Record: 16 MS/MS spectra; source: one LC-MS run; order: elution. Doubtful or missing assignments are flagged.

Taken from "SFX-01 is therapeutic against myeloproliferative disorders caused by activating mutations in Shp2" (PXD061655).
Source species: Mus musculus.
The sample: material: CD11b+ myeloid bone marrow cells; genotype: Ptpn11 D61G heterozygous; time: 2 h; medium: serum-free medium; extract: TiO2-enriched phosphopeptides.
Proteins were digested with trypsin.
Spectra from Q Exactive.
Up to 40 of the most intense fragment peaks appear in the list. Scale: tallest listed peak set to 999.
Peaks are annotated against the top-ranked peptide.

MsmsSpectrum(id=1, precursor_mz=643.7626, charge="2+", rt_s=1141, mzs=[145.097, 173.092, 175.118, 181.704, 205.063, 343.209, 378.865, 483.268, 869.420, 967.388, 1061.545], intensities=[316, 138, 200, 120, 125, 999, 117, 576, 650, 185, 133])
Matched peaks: 145.097 a2 | 173.092 b2 | 175.118 y1 | 205.063 internal M(+15.99)G | 343.209 y3 | 483.268 y5-H3PO4 | 869.420 y9-H3PO4 | 967.388 y9
Putative IDs:
1. TAM(+15.99)GSNQAS(+79.97)PAR 90%
Molecular formula: C46H80N17O22PS
Monoisotopic mass: 1285.5122 Da
Backbone bonds with an ion: 4 of 11
Protein's organism: Mus musculus

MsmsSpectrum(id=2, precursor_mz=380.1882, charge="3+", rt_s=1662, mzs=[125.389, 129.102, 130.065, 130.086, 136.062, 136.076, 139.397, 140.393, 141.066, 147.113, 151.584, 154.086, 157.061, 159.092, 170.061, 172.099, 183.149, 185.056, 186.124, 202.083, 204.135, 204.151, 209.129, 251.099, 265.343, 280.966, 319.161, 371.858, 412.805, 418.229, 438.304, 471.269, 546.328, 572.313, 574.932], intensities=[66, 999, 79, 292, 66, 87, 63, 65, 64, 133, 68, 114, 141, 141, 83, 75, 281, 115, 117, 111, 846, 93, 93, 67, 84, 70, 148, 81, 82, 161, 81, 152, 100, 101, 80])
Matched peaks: 129.102 y1-H2O | 130.086 y1-NH3 | 147.113 y1 | 185.056 b2-NH3 | 186.124 y2-H2O | 202.083 b2 | 204.135 y2 | 319.161 y3 | 418.229 y4 | 546.328 y5
Putative IDs:
1. SNT(+79.97)PIKVDGK 95%
Molecular formula: C45H80N13O19P
Monoisotopic mass: 1137.5431 Da
Backbone bonds with an ion: 6 of 9

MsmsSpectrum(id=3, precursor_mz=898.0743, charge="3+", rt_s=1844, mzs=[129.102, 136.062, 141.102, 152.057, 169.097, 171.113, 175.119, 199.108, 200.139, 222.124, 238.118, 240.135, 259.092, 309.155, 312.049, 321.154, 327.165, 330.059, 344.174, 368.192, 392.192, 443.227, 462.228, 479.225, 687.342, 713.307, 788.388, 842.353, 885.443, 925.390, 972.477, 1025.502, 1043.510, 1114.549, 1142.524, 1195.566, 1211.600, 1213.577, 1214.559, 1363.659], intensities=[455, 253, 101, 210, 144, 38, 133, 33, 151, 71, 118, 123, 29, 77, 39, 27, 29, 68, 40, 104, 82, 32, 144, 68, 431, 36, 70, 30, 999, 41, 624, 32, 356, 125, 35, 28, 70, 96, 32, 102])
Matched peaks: 141.102 internal PA-CO | 169.097 internal PA | 171.113 internal PT-CO | 175.119 y1 | 199.108 internal PT | 200.139 b2 | 240.135 internal PAA | 259.092 internal EE | 309.155 internal TPQ-H2O | 327.165 internal TPQ | 344.174 y6++ | 368.192 internal PAAQ | 443.227 y8++ | 462.228 y4 | 687.342 y6 | 788.388 y7 | 885.443 y8 | 972.477 y9 | 1025.502 y10-H2O | 1043.510 y10 | 1114.549 y11 | 1142.524 b11 | 1195.566 b12-H2O | 1211.600 y12 | 1213.577 b12
Putative IDs:
1. AKPAAQSEEETATS(+79.97)PAASPTPQSAER 80%
2. AKPAAQSEEETAT(+79.97)SPAASPTPQSAER 10%
Same sequence; the site is what is uncertain.
Protein's organism: Mus musculus

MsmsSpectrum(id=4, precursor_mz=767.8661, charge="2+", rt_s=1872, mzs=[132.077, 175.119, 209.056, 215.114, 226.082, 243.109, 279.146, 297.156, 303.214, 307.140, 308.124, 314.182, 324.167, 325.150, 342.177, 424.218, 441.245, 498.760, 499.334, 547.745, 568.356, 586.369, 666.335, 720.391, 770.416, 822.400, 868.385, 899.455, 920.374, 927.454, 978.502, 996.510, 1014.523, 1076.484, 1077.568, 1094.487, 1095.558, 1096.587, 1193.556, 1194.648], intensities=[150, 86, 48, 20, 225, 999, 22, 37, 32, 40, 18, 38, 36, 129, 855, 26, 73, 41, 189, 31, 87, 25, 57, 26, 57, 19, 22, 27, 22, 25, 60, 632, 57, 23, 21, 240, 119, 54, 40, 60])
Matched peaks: 175.119 y1 | 215.114 a2 | 226.082 b2-NH3 | 243.109 b2 | 303.214 y2 | 314.182 a3 | 324.167 b3-H2O | 325.150 b3-NH3 | 342.177 b3 | 424.218 b4-NH3 | 441.245 b4 | 498.760 y9-H3PO4++ | 499.334 y4 | 547.745 y9++ | 568.356 y5-H3PO4 | 666.335 y5 | 770.416 y7-H3PO4 | 868.385 y7 | 899.455 y8-H3PO4 | 996.510 y9-H3PO4 | 1076.484 y9-H2O | 1094.487 y9 | 1193.556 y10 | 1194.648 y11-H3PO4
Putative IDs:
1. NQVVPESDS(+79.97)PVKR 98%
Molecular formula: C61H104N19O25P
Monoisotopic mass: 1533.7188 Da
Backbone bonds with an ion: 8 of 12
Protein's organism: Mus musculus

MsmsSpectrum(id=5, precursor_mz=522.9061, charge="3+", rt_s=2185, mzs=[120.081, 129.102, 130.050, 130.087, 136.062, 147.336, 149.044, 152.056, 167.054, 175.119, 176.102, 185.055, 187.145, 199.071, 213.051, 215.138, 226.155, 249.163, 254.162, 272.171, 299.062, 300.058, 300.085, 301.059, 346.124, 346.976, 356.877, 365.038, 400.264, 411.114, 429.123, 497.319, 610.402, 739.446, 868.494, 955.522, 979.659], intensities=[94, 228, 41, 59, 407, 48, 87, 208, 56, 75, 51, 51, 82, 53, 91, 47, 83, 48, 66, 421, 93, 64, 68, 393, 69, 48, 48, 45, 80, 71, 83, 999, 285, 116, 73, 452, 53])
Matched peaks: 175.119 y1 | 226.155 internal PK | 249.163 y4++ | 254.162 y2-H2O | 272.171 y2 | 346.124 internal ESE | 400.264 y3 | 497.319 y4 | 610.402 y5 | 739.446 y6 | 868.494 y7 | 955.522 y8
Putative IDs:
1. IS(+79.97)DSESEELPKPR 80%
2. ISDS(+79.97)ESEELPKPR 20%
Same sequence; the site is what is uncertain.
Protein's organism: Mus musculus

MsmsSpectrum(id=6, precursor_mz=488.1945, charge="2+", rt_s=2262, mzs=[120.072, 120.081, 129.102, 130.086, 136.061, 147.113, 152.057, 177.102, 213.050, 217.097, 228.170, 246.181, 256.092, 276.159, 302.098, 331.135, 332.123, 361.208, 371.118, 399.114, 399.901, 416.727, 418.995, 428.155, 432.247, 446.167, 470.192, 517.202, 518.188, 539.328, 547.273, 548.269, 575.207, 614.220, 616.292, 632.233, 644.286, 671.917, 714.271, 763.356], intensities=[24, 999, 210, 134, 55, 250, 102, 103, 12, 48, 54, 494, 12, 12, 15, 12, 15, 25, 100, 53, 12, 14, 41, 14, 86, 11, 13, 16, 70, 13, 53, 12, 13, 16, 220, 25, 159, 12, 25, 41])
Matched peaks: 120.081 imm. F | 129.102 y1-H2O | 130.086 y1-NH3 | 147.113 y1 | 228.170 y2-H2O | 246.181 y2 | 302.098 internal DAD | 361.208 y3 | 432.247 y4 | 446.167 b5-H3PO4 | 517.202 b6-H3PO4 | 547.273 y5 | 616.292 y6-H3PO4 | 632.233 b7-H3PO4 | 714.271 y6 | 763.356 y7-H3PO4
Putative IDs:
1. GGFS(+79.97)DADVK 99%
Molecular formula: C38H59N10O18P
Monoisotopic mass: 974.3746 Da
Backbone bonds with an ion: 6 of 8
Protein's organism: Mus musculus

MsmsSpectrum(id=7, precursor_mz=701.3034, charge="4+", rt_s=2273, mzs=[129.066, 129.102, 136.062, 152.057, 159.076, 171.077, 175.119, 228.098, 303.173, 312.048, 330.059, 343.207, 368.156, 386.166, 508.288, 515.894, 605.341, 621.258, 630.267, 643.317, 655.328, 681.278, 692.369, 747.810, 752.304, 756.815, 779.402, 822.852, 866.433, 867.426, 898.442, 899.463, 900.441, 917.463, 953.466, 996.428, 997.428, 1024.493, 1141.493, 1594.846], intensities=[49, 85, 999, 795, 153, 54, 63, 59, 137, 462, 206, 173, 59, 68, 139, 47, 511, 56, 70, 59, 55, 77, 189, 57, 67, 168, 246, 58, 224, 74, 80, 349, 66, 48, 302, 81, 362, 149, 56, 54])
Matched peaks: 175.119 y1 | 303.173 y5++ | 508.288 y4 | 605.341 y5 | 621.258 b13-H2O++ | 630.267 b13++ | 692.369 y6 | 756.815 b16-H3PO4++ | 779.402 y7 | 866.433 y8 | 953.466 y9 | 1024.493 y10
Putative IDs:
1. ELGHC(+57.02)GGEAHGPGPSS(+79.97)PAASSSSPYLGR 75%
2. ELGHC(+57.02)GGEAHGPGPS(+79.97)SPAASSSSPYLGR 15%
Same sequence; the site is what is uncertain.
Protein's organism: Mus musculus

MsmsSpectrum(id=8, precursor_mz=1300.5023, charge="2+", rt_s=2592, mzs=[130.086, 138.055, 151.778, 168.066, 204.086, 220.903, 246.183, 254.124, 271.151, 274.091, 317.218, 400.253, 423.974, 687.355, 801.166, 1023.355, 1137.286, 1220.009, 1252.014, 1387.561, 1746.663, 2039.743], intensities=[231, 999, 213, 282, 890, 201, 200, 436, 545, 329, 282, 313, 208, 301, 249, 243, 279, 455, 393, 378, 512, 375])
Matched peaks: 130.086 y1-NH3 | 246.183 y2 | 254.124 b2-NH3 | 271.151 b2 | 317.218 y3 | 400.253 y4-CH4SO | 687.355 b6 | 1387.561 b12-H3PO4 | 1746.663 y14
Putative IDs:
1. NRPGYVS(+79.97)EEEEDDEDYEM(+15.99)AVK 85%
Molecular formula: C104H155N26O48PS
Monoisotopic mass: 2598.9945 Da
Backbone bonds with an ion: 5 of 20
Protein's organism: Mus musculus

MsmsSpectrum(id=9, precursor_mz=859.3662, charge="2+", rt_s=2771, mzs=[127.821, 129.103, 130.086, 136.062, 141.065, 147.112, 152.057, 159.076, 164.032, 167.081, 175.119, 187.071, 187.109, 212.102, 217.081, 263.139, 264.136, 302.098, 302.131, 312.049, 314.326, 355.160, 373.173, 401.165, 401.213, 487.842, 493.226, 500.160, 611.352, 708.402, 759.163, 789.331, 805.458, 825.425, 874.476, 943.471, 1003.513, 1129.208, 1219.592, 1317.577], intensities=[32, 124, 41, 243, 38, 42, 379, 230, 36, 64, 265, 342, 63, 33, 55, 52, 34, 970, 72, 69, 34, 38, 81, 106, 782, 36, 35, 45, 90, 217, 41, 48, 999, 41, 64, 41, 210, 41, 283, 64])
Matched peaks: 159.076 a2 | 175.119 y1 | 187.071 b2 | 187.109 internal VS | 217.081 internal SE | 302.098 b3 | 373.173 a4 | 401.165 b4 | 401.213 y3 | 611.352 y5 | 708.402 y6 | 805.458 y7 | 874.476 y8-H3PO4 | 1003.513 y9-H3PO4 | 1219.592 y11-H3PO4 | 1317.577 y11
Putative IDs:
1. DADVSEES(+79.97)PPPLPER 98%
Molecular formula: C69H109N18O31P
Monoisotopic mass: 1716.7244 Da
Backbone bonds with an ion: 8 of 14
Protein's organism: Mus musculus

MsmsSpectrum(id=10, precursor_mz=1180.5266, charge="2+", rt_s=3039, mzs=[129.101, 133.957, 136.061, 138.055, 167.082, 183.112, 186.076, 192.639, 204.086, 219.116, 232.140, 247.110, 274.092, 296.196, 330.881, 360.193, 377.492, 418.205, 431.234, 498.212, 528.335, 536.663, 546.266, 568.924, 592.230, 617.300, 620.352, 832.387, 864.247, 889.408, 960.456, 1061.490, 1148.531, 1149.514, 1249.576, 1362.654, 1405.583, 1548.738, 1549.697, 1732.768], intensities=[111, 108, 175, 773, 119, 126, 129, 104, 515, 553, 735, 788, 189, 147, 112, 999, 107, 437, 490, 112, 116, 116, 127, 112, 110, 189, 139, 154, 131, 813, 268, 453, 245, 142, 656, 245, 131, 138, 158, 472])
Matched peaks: 183.112 b2-CH4SO | 219.116 a2 | 232.140 y2 | 247.110 b2 | 296.196 b3-CH4SO | 360.193 b3 | 418.205 y4 | 431.234 b4 | 546.266 y5 | 617.300 y6 | 832.387 y8 | 889.408 y9 | 960.456 y10 | 1061.490 y11 | 1148.531 y12 | 1249.576 y13 | 1362.654 y14 | 1548.738 y16 | 1732.768 y18-H3PO4
Putative IDs:
1. M(+15.99)VLAVS(+79.97)DGELTSTAGSQAQGEGR 99%
Molecular formula: C91H155N28O41PS
Monoisotopic mass: 2359.0363 Da
Backbone bonds with an ion: 15 of 22
Protein's organism: Mus musculus

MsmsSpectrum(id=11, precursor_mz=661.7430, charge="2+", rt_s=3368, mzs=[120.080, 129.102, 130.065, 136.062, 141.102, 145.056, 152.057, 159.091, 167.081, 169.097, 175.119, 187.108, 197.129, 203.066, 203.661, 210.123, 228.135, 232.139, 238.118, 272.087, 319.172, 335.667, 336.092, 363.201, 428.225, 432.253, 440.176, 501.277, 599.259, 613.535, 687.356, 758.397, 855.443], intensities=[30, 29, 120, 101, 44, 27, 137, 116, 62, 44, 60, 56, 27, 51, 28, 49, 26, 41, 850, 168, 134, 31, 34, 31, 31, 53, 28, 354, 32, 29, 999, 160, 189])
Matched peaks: 141.102 internal PA-CO | 159.091 imm. W | 169.097 internal PA | 175.119 y1 | 203.066 b2 | 232.139 y2 | 272.087 b3-H3PO4 | 319.172 y3 | 336.092 internal S(+79.97)PA | 428.225 y8-H3PO4++ | 432.253 y4 | 440.176 b5-H3PO4 | 501.277 y5-H3PO4 | 599.259 y5 | 687.356 y6-H3PO4 | 758.397 y7-H3PO4 | 855.443 y8-H3PO4
Putative IDs:
1. SDS(+79.97)PAWS(+79.97)LSGR 98%
Molecular formula: C49H77N15O24P2
Monoisotopic mass: 1321.4741 Da
Backbone bonds with an ion: 6 of 10
Protein's organism: Mus musculus

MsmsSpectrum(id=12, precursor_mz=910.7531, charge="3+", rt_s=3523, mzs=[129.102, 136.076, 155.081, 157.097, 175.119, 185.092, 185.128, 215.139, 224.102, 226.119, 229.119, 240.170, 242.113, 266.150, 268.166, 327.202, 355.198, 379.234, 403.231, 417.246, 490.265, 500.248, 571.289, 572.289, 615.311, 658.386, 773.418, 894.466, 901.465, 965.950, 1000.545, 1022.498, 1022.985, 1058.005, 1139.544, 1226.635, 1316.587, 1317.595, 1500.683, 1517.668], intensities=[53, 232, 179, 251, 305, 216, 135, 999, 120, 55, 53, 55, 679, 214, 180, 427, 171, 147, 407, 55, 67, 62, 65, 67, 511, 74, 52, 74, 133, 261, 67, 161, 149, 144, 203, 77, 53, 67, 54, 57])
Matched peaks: 136.076 imm. Y | 155.081 internal PG | 157.097 a2 | 175.119 y1 | 185.092 b2 | 185.128 internal AI | 224.102 b3-H2O | 229.119 internal VE | 242.113 b3 | 268.166 internal PGL | 327.202 a4 | 355.198 b4 | 403.231 y3 | 500.248 b5-H2O | 571.289 b6-H2O | 615.311 y5 | 894.466 y8-H3PO4 | 965.950 y16-H3PO4++ | 1022.498 y17-H3PO4++ | 1058.005 b19-H3PO4++ | 1139.544 y19-H3PO4++
Putative IDs:
1. SPGLYAIGYEEC(+57.02)IERPLS(+79.97)PDVER 90%
Molecular formula: C116H181N30O42PS
Monoisotopic mass: 2729.2408 Da
Backbone bonds with an ion: 6 of 22
Protein's organism: Mus musculus

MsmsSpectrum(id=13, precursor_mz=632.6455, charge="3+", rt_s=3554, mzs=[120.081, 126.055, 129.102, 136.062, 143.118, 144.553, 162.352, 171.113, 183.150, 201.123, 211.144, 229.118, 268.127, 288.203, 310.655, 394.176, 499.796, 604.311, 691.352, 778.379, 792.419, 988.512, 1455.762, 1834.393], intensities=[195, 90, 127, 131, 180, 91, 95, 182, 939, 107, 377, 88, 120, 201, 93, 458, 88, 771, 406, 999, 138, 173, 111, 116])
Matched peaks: 129.102 y1-H2O | 143.118 a2 | 171.113 b2 | 183.150 internal PI-CO | 201.123 internal SI | 211.144 internal PI | 394.176 y3 | 604.311 y5 | 691.352 y6 | 778.379 y7 | 988.512 y9
Putative IDs:
1. GLAS(+79.97)PTSITPISSPLC(+57.02)SK 50%
2. GLASPTSIT(+79.97)PISSPLC(+57.02)SK 25%
3. GLASPTS(+79.97)ITPISSPLC(+57.02)SK 10%
Same sequence; the site is what is uncertain.
Protein's organism: Mus musculus

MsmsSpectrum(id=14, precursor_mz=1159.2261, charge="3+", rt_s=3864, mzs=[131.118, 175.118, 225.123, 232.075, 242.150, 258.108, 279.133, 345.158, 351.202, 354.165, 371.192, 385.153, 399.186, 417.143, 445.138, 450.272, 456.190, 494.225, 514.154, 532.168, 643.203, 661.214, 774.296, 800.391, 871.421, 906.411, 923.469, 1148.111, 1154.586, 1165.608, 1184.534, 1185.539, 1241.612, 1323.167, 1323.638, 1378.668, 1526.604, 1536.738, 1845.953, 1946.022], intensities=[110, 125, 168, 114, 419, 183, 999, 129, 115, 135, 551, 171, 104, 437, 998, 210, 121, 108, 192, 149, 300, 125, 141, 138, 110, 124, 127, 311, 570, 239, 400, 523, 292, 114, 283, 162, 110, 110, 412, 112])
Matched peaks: 175.118 y1 | 225.123 b2-NH3 | 242.150 b2 | 345.158 internal LC(+57.02)A | 351.202 internal PPGV | 354.165 b3-NH3 | 371.192 b3 | 450.272 internal PPGVV | 871.421 y7 | 923.469 y17++ | 1148.111 y22++ | 1154.586 y10 | 1241.612 y11 | 1323.638 y25-H2O++ | 1378.668 y12 | 1536.738 y14 | 1845.953 y17
Putative IDs:
1. LQELC(+57.02)APDSS(+79.97)PPGVVPVLSAHSPSVGSEYFIR 70%
2. LQELC(+57.02)APDS(+79.97)SPPGVVPVLSAHSPSVGSEYFIR 15%
Same sequence; the site is what is uncertain.
Protein's organism: Mus musculus

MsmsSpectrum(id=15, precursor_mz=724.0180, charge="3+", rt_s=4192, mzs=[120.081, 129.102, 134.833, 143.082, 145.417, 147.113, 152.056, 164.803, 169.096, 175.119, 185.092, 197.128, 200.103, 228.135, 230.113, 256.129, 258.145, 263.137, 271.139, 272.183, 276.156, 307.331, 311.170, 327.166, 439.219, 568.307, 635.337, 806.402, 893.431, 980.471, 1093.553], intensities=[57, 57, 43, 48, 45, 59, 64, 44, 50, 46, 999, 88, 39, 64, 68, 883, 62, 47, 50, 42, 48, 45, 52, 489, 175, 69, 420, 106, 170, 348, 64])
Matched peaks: 129.102 y1-H2O | 143.082 internal AA | 147.113 y1 | 185.092 b2 | 197.128 internal PV | 200.103 internal AQ | 228.135 a3 | 230.113 internal TQ | 256.129 b3 | 258.145 y2-H2O | 263.137 internal VY | 271.139 internal AAQ | 276.156 y2 | 311.170 internal NPV | 327.166 b4 | 439.219 y3 | 568.307 b6 | 635.337 y5 | 806.402 y7 | 893.431 y8 | 980.471 y9 | 1093.553 y10
Putative IDs:
1. (+42.01)-AAAAQLS(+79.97)LTQLSSGNPVYEK 70%
2. (+42.01)-AAAAQLSLT(+79.97)QLSSGNPVYEK 25%
Same sequence; the site is what is uncertain.
Protein's organism: Mus musculus

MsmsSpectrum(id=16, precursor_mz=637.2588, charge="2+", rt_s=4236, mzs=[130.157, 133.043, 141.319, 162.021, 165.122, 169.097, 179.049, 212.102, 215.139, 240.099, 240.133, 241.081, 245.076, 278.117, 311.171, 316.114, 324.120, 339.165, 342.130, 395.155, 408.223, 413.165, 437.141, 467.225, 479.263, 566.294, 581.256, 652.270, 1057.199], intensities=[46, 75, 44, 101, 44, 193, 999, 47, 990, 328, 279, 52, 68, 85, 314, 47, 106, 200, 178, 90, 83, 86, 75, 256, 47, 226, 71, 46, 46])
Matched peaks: no assignments
Putative IDs: no reliable match